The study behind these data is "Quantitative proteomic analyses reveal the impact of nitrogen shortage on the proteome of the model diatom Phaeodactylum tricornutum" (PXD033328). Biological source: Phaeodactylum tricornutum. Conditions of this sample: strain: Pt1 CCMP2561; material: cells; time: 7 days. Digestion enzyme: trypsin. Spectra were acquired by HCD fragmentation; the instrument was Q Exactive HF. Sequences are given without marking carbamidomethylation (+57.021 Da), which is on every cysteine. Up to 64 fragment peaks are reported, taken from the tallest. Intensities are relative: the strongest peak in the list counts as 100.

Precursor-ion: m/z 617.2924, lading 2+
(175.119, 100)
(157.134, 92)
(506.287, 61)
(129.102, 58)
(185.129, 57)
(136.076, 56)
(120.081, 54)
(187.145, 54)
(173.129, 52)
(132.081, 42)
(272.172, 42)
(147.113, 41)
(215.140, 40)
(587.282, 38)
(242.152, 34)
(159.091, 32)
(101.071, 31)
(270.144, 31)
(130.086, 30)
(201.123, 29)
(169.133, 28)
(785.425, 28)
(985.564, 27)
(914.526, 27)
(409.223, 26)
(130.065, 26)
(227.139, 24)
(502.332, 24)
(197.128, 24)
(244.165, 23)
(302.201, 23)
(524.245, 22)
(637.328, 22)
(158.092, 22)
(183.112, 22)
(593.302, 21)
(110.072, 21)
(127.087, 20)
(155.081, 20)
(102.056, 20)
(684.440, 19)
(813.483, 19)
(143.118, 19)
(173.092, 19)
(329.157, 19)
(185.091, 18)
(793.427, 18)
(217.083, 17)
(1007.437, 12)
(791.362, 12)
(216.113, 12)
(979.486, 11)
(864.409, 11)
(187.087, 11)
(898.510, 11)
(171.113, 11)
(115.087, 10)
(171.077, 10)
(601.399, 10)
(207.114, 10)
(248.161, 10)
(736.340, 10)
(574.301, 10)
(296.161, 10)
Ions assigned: {"y1 +K": 147.113, "y2 +T": 248.161, "y6": 791.362, "y8 +SE": 1007.437, "b2 +[Acetyl]-AL": 227.139, "y1-H2O": 129.102, "y1-NH3": 130.086, "b3-H2O": 296.161, "imm Q": 101.071, "imm E": 102.056, "imm W": 159.091}
Sequence: [Acetyl]-ALSEDQNWTK
ID confidence: good, 90%
PTMs: acetylation on the N-terminus
Chemical formula: C53H80N14O20
Precursor mass error: +2.4 ppm
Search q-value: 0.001
Protein: Uncharacterized protein (PTTT1_LOCUS527, A0A8J9WZ36)
Observed mass: 1232.570 Da